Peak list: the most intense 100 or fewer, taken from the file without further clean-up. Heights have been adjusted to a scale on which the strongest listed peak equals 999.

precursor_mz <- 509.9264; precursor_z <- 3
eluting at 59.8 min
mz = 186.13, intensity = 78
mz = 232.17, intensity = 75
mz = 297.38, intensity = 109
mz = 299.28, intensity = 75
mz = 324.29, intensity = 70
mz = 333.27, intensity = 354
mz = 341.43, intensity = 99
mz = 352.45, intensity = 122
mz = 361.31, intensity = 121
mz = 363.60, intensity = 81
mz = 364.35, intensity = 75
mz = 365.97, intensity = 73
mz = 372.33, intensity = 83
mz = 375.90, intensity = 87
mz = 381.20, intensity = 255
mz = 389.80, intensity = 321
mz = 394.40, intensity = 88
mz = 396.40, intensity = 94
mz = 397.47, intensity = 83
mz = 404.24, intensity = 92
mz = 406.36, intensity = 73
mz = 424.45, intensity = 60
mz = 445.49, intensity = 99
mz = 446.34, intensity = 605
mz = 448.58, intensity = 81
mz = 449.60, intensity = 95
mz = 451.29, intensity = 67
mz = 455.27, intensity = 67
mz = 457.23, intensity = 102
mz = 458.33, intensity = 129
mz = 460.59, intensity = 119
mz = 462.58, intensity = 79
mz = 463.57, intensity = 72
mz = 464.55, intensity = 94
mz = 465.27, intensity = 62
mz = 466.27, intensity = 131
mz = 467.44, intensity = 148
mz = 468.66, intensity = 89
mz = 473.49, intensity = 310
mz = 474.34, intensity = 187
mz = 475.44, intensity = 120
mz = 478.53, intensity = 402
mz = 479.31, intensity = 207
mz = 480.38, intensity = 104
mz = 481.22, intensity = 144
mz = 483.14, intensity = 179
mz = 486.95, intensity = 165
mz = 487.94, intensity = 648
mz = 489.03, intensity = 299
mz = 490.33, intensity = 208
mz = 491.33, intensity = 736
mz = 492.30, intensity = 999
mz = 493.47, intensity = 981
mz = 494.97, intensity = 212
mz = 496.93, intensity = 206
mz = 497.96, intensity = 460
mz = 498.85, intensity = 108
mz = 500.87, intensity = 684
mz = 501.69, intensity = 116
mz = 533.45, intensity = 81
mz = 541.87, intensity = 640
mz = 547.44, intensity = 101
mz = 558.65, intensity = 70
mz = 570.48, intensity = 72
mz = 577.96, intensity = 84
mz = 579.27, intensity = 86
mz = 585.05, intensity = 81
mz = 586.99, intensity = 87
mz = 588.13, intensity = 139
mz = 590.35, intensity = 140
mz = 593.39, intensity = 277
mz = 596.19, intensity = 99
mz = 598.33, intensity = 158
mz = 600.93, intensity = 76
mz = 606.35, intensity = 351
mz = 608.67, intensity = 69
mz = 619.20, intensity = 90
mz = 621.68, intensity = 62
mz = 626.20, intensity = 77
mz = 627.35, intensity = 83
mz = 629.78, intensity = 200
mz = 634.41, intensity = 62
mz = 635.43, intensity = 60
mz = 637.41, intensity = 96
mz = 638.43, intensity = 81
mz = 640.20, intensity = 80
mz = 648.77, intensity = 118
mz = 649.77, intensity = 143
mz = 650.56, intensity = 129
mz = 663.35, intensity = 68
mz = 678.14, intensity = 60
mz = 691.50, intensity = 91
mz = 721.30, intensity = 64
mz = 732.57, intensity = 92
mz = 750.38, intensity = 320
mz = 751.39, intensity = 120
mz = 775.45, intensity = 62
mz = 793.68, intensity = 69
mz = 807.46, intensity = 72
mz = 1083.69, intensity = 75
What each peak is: y2 (232.17); y5^2+ (297.38); y3 (333.27); y6^2+ or a3 (361.31); b6^2+ (375.90); y7^2+ (389.80); b7^2+ (404.24); y4 (446.34); b4 (490.33); b9^2+ (541.87); y10^2+ (570.48); y5 (593.39); b10^2+ (598.33); b5 (637.41); y6 (721.30); b6 (750.38); b6 isotope (751.39); b7 (807.46)
Proposed sequence: QM[Oxidation]LTFLGQM[Oxidation]ITGR (almost certain, 99%)
Formula: C65H110N18O20S2 | Precursor error: -0.8 ppm | Cleavages seen: 9 of 12 | Protein: Zinc metalloprotease (rasP, A0AB74R0M6) | Location: 218-230 | Observed mass: 1526.757 Da

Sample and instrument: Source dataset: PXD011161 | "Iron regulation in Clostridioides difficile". The sample material stems from Clostridioides difficile 050-P50-2011. Cells lysed by sonication in urea/thiourea/CHAPS buffer, acetone precipitation, SDS-PAGE with lanes cut into 10 slices, in-gel trypsin digestion; nanoLC (self-packed C18, 80 min acetic acid/acetonitrile gradient) on an Orbitrap Elite. Recorded for this sample: material: cells (cytoplasmic proteome); genotype: wild type; treatment: low iron; dose: 0.2 µM iron; time: exponential growth phase; medium: Clostridium difficile minimal medium (CDMM). Protease: trypsin. Fragment spectra were generated by CID and measured on LTQ Orbitrap Elite. Expect fragment mass errors of up to 0.5 m/z.